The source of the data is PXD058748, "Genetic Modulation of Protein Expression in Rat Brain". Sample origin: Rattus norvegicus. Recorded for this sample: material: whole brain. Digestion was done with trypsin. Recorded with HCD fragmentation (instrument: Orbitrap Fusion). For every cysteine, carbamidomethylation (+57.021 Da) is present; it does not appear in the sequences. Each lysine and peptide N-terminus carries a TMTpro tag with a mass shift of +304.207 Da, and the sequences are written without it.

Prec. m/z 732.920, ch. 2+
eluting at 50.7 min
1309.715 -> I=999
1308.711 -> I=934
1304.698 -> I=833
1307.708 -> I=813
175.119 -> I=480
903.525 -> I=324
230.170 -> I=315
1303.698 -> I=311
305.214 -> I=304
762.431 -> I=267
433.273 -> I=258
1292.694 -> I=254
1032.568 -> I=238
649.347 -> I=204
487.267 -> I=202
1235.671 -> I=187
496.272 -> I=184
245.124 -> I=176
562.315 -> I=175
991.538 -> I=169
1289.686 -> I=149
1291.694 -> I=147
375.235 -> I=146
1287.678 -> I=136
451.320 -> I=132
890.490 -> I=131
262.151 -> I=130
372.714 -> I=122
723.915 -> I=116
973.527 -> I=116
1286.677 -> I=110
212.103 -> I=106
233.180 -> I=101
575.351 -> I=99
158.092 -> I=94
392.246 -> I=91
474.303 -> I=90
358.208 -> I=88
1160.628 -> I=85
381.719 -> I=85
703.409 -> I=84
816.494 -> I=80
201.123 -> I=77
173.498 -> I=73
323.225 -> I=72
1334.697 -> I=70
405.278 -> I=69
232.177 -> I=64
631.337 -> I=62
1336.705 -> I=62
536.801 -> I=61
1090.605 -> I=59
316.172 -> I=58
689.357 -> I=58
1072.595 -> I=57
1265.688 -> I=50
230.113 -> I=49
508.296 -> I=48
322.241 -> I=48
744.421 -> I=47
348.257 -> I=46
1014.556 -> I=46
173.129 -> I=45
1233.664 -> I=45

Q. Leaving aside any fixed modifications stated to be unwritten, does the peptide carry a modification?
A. Modifications to report: none.

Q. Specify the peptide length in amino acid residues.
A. Length: 10 residues.

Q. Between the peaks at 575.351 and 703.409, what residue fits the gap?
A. The gap amounts to 128.058; the matching residue is glutamine (Q) at residue mass 128.059.

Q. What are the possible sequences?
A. QESLQTVLSR (prob. 99%)

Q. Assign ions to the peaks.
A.
mz,ion
175.119,y_1
262.151,y_2
375.235,y_3
474.303,y_4
575.351,y_5
703.409,y_6
816.494,y_7
903.525,y_8
1032.568,y_9
433.273,b_1
562.315,b_2
649.347,b_3
762.431,b_4
890.490,b_5
991.538,b_6
1090.605,b_7
158.092,y_1-NH3
245.124,y_2-NH3
358.208,y_3-NH3
1014.556,y_9-H2O
631.337,b_3-H2O
744.421,b_4-H2O
973.527,b_6-H2O
1072.595,b_7-H2O
405.278,a_1
723.915,parent-H2O 2+
305.214,cleaved tag

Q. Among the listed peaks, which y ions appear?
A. y1, y2, y3, y4, y5, y6, y7, y8 and y9.

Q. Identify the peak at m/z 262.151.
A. m/z 262.151 is y_2: the last 2 residues (SR), charge 1+.